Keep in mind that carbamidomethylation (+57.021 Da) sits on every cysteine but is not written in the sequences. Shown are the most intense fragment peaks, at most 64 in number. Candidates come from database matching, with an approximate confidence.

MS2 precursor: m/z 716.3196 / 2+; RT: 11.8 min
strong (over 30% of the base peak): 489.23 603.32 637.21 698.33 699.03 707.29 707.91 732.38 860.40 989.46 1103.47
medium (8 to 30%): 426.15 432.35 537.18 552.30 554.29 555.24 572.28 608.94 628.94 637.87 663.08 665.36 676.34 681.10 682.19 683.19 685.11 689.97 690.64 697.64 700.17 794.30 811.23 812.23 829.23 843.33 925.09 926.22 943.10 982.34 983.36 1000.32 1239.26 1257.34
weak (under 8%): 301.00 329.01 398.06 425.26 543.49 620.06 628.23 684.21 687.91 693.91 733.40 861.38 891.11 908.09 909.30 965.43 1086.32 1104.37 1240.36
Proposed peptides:
- GTGLNEQENGPCR [99%]
Calculated mass: 1430.6208 Da
Precursor error: +2.7 ppm
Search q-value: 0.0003
Protein's organism: Akkermansia muciniphila
Neutral mass: 1430.625 Da
Order not shown by the fragments: P11-R13
Peak labels: 432.35 = y(3), 489.23 = y(4), 603.32 = y(5), 732.38 = y(6), 860.40 = y(7), 989.46 = y(8), 1103.47 = y(9), 552.30 = y(9)^2+, 608.94 = y(10)^2+, 637.21 = y(11)^2+, 687.91 = y(12)^2+, 572.28 = b(6), 1000.32 = b(10), 843.33 = y(7)-17, 425.26 = b(5)-18, 426.15 = b(5)-17, 554.29 = b(6)-18, 555.24 = b(6)-17, 983.36 = b(10)-17, 707.29 = prec-18^2+, 733.40 = y(6) isotope, 861.38 = y(7) isotope, 1104.37 = y(9) isotope

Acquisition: The sample was prepared from Akkermansia muciniphila ATCC BAA-835. Recorded for this sample: strain: Muc T (ATCC BAA-835); material: cells; genotype: wild type; medium: basal medium with 0.5% purified mucin; time: 15 h. Protease: trypsin. Instrument used: LTQ Orbitrap. Fragmentation used: CID. Expect fragment mass errors of up to 0.5 m/z.